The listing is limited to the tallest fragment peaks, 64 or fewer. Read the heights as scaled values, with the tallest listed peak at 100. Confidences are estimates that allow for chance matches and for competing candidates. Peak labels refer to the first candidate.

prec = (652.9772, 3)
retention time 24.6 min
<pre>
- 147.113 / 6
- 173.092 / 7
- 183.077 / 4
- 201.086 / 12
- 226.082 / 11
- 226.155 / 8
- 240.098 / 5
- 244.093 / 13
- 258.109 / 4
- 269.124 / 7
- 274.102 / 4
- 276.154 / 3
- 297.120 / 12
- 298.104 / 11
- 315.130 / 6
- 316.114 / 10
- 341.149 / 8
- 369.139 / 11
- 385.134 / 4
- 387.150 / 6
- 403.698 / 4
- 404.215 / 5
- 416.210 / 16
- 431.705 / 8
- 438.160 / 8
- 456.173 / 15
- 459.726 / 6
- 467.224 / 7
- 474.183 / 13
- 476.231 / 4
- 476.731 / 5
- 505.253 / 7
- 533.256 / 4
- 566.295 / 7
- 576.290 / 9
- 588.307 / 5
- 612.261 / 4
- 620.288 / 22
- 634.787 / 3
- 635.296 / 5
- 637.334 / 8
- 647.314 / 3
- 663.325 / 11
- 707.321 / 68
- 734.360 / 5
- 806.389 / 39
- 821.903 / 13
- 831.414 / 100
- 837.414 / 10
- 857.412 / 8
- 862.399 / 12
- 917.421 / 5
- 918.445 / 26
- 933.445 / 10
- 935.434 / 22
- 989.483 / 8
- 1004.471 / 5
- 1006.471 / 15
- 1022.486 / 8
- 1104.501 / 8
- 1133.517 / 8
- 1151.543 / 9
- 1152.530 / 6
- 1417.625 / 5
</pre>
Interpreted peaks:
- 147.113: y1
- 276.154: y2
- 404.215: y3
- 533.256: y4
- 620.288: y5
- 707.321: y6
- 806.389: y7
- 403.698: y7 2+
- 935.434: y8
- 1006.471: y9
- 1417.625: y13
- 821.903: y15 2+
- 857.412: y16 2+
- 244.093: b2
- 315.130: b3
- 637.334: b6
- 476.231: b9 2+
- 1022.486: b10
- 1151.543: b11
- 917.421: y8-H2O
- 226.082: b2-H2O
- 297.120: b3-H2O
- 298.104: b3-NH3
- 862.399: b8-H2O
- 431.705: b8-H2O 2+
- 933.445: b9-H2O
- 467.224: b9-H2O 2+
- 1004.471: b10-H2O
- 1133.517: b11-H2O
- 226.155: int PK
- 240.098: int EQ-H2O
- 258.109: int EQ
- 566.295: int PKPQD
- 612.261: int PQDAAE
- 476.731: b9 2+ 13C
Possible identities:
1) ENAPKPQDAAEVSSEQEK - very high, 99%
PTMs: none
Chemical formula: C80H129N23O34
Monoisotopic mass: 1955.9072 Da
Precursor error: +1.3 ppm
Matched intensity: 53%
Protein's organism: Homo sapiens
Order taken from the database: E1-N2, P4-K5, Q7-A9
Looks chimeric with: EADASPASAGIC(+57.02)R [z=2] - b2 201.086, b3 316.114, b4 387.150, b5 474.183, y4 505.253, y5 576.290, y6 663.325, y7 734.360, y8 831.414, y9 918.445, y10 989.483

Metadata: This one is from Homo sapiens. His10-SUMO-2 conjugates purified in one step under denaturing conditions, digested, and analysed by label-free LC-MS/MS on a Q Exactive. Experimental condition: strain: U2OS; treatment: untreated; time: 0 h; extract: His10-SUMO-2 conjugate purification (denaturing). Protein digestion was performed with trypsin. The fragments were produced by HCD.